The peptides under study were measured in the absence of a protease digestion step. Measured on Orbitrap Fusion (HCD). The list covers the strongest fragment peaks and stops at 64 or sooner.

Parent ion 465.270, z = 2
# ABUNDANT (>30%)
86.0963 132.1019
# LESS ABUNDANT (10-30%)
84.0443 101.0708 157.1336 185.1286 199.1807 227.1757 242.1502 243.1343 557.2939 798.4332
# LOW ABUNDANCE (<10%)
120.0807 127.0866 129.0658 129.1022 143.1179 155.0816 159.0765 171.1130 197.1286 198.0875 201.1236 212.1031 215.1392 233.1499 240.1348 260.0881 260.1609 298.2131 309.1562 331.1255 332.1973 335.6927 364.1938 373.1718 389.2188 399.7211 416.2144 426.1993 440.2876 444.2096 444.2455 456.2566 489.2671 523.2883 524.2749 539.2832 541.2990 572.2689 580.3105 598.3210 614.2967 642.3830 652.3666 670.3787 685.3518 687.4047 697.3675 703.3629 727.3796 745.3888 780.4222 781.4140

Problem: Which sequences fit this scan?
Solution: {"LLASGDLQL": "99%"}

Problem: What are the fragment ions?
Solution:
Imm-Q-NH3: 84.04
Imm-L/I: 86.10
Imm-Q: 101.07
y1: 132.10
internal AS: 159.08
a2: 199.18
b2: 227.18
y2-H2O: 242.15
y2-NH3: 243.13
internal SGD: 260.09
y2: 260.16
b3: 298.21
internal ASGD: 331.13
internal SGDL: 373.17
b6-H2O: 539.28
b6: 557.29
a7: 642.38
b7-H2O: 652.37
b7: 670.38
y7-H2O: 685.35
y7: 703.36
b8-H2O: 780.42
b8-NH3: 781.41
b8: 798.43
Probable co-eluting peptide: AIFGPPNTL/2 at m/z 465.26, with b2 185.13, y2 233.15, b3 332.20, b4 389.22, y4 444.25, y5 541.30, y6 598.32, b7 697.37, y7 745.39